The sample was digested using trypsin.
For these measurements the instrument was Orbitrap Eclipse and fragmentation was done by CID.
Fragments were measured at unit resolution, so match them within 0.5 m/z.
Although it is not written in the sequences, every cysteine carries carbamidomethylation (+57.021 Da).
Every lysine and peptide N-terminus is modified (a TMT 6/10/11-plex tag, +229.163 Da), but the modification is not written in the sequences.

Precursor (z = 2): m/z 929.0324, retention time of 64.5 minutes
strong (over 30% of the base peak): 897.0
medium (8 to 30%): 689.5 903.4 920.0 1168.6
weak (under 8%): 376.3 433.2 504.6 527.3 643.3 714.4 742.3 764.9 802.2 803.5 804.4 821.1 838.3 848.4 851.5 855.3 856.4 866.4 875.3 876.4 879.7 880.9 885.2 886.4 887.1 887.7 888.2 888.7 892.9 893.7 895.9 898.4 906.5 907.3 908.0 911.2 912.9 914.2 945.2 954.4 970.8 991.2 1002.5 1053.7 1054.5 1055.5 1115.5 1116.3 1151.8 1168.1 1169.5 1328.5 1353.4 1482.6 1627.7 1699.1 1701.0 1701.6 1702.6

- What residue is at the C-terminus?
  Lysine, K.

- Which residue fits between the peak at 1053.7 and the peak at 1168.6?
  The separation is 114.9, consistent with aspartate (D) at residue mass 115.0.

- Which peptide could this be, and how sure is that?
  GAGNNVLVVDGQQK (99%)

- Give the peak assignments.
  689.5 is y4, 1168.6 is b10, 920.0 is precursor-H2O++, 903.4 is y6, 804.4 is y5, 855.3 is b7, 742.3 is b6, 1053.7 is b9, 1002.5 is y7, 954.4 is b8, 1115.5 is y8, 1169.5 is b10 isotope, 1054.5 is b9 isotope, 643.3 is b5, 376.3 is y1, 856.4 is b7 isotope, 886.4 is y6-NH3, 1116.3 is y8 isotope

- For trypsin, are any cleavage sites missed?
  Zero.

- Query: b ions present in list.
  b5, b6, b7, b8, b9 and b10.